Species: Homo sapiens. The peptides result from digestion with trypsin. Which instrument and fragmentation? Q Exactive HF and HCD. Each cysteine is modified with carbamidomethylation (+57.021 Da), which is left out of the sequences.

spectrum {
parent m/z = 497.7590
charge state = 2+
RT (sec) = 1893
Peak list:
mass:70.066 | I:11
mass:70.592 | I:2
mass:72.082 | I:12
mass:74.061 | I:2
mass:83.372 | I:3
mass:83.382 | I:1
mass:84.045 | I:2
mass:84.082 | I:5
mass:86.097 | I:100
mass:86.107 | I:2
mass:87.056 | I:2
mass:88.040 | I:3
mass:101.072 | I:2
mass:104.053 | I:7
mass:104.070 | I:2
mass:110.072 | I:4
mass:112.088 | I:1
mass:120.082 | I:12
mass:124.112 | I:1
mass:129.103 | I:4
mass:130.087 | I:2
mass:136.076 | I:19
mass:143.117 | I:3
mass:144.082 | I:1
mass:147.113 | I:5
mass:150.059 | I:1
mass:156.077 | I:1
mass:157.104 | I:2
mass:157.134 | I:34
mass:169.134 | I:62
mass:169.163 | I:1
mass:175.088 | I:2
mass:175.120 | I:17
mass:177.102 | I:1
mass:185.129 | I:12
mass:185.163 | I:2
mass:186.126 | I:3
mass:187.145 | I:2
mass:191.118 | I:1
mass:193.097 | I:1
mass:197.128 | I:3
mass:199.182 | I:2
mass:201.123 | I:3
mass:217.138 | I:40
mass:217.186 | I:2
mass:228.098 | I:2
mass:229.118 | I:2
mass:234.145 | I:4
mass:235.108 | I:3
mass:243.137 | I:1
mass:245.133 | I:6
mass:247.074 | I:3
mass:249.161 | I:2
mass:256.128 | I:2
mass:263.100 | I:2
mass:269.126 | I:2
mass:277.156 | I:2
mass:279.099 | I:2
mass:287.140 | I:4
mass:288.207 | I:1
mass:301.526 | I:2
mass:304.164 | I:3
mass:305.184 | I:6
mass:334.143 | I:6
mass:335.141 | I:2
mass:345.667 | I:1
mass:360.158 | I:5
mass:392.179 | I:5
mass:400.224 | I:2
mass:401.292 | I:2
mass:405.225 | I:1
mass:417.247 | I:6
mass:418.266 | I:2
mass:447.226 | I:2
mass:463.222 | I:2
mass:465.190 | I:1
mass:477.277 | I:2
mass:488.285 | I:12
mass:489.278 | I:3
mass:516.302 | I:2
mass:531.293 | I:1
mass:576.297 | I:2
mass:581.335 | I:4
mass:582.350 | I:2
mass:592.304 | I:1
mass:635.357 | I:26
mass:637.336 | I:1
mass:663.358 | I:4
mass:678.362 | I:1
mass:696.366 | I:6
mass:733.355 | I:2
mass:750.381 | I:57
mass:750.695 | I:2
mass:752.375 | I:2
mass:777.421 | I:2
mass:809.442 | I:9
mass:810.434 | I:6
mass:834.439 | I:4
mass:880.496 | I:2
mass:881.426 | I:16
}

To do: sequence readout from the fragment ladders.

The precursor sits at m/z 497.7590 with charge 2+, so the neutral mass is 993.503 Da.

y series, read from the C-terminus, starting from water plus a proton (19.018):
y1 175.120: +156.102 = R
y2 304.164: +129.044 = E
y3 417.247: +113.083 = L/I
y4 488.285: +71.038 = A
y5 635.357: +147.072 = F
y6 750.381: +115.024 = D
y7 881.426: +131.045 = M
Subtract the last y ion from the whole peptide (MH+): 113.08 = L/I

b ions, from the N-terminus, starting at a proton (1.007):
b2 245.133: +244.126 = possibly F + P, or L/I + M (order not shown)
b3 360.158: +115.025 = D

The matching sequence is LMDFAIER, which has a calculated mass of 993.495 Da. The steps do not tell L from I, so the letters chosen there are not shown by the ladders.

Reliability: 99%
Explained peaks:
imm(E-H2O)	84.045
imm(L/I)	86.097
imm(D)	88.040
imm(M)	104.053
imm(R-NH3)	112.088
imm(F)	120.082
internal AI-CO	157.134
y1	175.120
internal AI	185.129
a2	217.138
internal IE	243.137
b2	245.133
internal MD	247.074
y2	304.164
internal DFA	334.143
b3	360.158
y3-NH3	400.224
y3	417.247
internal DFAI	447.226
y4	488.285
y5	635.357
y6-NH3	733.355
y6	750.381
y7	881.426